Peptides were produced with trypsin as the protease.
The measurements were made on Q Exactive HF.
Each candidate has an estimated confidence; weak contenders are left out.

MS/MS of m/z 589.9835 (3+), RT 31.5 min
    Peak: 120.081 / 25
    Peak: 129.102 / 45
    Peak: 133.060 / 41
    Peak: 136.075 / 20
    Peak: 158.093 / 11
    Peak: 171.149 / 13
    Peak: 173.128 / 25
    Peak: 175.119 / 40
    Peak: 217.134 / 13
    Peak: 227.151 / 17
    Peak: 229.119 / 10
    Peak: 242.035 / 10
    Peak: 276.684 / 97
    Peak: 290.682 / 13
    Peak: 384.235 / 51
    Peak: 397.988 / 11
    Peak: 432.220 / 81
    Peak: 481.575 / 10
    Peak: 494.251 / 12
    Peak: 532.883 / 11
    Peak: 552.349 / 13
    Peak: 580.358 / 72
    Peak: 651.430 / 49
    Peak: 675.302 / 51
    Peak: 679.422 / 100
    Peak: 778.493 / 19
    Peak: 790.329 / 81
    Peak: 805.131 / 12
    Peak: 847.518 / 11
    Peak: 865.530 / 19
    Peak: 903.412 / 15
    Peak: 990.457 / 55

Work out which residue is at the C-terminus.
It is arginine (R).

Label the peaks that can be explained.
175.119 -> y1 +R, 432.220 -> y4 +GAE, 675.302 -> y6 +NE, 790.329 -> y7 +D, 903.412 -> y8 +I, 990.457 -> y9 +S, 384.235 -> b3 +LRN, 580.358 -> b5 +PV, 290.682 -> b5 2+, 679.422 -> b6 +V, 778.493 -> b7 +V, 865.530 -> b8 +S, 158.093 -> y1-NH3, 847.518 -> b8-H2O, 651.430 -> a6, 229.119 -> internal ID

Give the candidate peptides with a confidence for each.
LRNPVVVSIDNEGAER
Chance of being right: 0.99